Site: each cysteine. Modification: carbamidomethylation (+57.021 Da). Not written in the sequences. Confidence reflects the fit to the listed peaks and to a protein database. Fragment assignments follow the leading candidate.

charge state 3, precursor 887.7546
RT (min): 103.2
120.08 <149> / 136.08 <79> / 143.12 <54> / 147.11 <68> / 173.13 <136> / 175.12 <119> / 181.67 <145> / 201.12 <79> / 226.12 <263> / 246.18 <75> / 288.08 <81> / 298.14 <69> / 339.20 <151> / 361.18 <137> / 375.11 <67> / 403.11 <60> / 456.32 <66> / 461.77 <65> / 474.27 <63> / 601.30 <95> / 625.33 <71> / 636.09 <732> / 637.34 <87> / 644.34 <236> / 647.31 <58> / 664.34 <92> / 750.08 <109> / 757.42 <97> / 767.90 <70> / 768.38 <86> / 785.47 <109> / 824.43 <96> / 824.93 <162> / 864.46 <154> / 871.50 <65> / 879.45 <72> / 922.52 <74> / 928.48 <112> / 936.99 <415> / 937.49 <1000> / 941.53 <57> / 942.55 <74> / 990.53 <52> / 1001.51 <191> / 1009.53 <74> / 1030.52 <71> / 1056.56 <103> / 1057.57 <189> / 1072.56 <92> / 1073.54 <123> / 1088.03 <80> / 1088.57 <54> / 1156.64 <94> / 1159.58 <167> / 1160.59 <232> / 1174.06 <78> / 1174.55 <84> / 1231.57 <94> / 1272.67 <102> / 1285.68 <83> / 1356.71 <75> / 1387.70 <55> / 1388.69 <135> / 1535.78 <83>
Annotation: 175.12 = y1 | 361.18 = y3 | 474.27 = y4 | 664.34 = y5 | 864.46 = y7 | 1001.51 = y8 | 1072.56 = y9 | 1159.58 = y10 | 1272.67 = y11 | 1387.70 = y12 | 767.90 = y13(2+) | 824.43 = y14(2+) | 936.99 = y16(2+) | 201.12 = b2 | 647.31 = y5-17 | 879.45 = y15-18(2+) | 928.48 = y16-17(2+) | 298.14 = b3-18 | 173.13 = a2 | 288.08 = internal DGD | 339.20 = internal PQL | 375.11 = internal SDGD | 403.11 = internal DGDD | 601.30 = internal PQLFD | 120.08 = F immonium | 824.93 = y14(2+)+i | 1160.59 = y10+i
Best hit: LSDGDDGEPQLFDLSAHTVW[Trp->Kynurenin]IGER (0.90)
Modified residues: oxidation to kynurenine on W20
Formula: C115H173N31O42
Error: +2.5 ppm
Intensity explained: 39%
Bonds covered: 14 of 23
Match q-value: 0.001
Organism: Mycobacterium tuberculosis
Precursor neutral mass: 2660.242 Da

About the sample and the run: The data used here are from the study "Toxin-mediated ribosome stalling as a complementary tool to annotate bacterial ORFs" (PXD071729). This sample is of Mycobacterium tuberculosis H37Rv origin. Protease used: trypsin. The spectra were recorded on Orbitrap Eclipse.